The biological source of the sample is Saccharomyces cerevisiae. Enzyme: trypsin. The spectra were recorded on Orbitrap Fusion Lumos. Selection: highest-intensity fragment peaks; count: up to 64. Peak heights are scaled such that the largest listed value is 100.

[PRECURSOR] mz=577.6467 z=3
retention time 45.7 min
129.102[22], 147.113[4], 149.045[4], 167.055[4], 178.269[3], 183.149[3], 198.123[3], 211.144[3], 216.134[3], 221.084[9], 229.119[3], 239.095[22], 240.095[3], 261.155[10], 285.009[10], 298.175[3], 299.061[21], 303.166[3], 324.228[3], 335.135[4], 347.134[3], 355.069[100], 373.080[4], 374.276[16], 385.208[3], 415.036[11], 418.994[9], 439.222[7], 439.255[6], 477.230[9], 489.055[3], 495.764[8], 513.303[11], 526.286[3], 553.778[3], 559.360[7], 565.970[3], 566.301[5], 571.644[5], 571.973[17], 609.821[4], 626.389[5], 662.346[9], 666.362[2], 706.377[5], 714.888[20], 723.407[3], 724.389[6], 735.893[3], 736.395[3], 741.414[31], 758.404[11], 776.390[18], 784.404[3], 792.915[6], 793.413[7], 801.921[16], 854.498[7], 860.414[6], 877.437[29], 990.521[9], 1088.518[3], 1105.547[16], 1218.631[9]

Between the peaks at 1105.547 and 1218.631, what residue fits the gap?
Taking the difference yields 113.084, in agreement with leucine or isoleucine (L/I), residue mass 113.084.

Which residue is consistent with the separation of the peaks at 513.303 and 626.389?
The distance between the peaks is 113.086, which fits the residue mass of leucine or isoleucine (L/I), 113.084.

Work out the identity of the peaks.
147.113 = y1, 261.155 = y2, 477.230 = y4, 662.346 = y5, 776.390 = y6, 877.437 = y7, 439.222 = y7^2, 990.521 = y8, 495.764 = y8^2, 1105.547 = y9, 1218.631 = y10, 609.821 = y10^2, 666.362 = y11^2, 714.888 = y12^2, 758.404 = y13^2, 801.921 = y14^2, 216.134 = b2, 303.166 = b3, 513.303 = b5, 626.389 = b6, 741.414 = b7, 854.498 = b8, 735.893 = b13^2, 792.915 = b14^2, 129.102 = y1-18, 860.414 = y7-17, 1088.518 = y9-17, 706.377 = y12-17^2, 793.413 = y14-17^2, 198.123 = b2-18, 723.407 = b7-18, 724.389 = b7-17, 784.404 = b14-17^2, 571.644 = parent-18^3, 571.973 = parent-17^3, 183.149 = internal-PL-28, 211.144 = internal-PL, 229.119 = internal-LD, 298.175 = internal-SPL, 324.228 = internal-PLL, 385.208 = internal-SSPL, 439.255 = internal-PLLD, 736.395 = b13^2 isotope

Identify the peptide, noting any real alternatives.
KSSPLLDITNK[Carbamidomethyl]SENK (very likely)

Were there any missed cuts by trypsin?
Total missed: 1 (after K1).

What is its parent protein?
Shugoshin (SGO1, Q08490), residues 485 to 499.

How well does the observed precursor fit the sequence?
The deviation from the calculated m/z of 577.6476 is -1.6 ppm.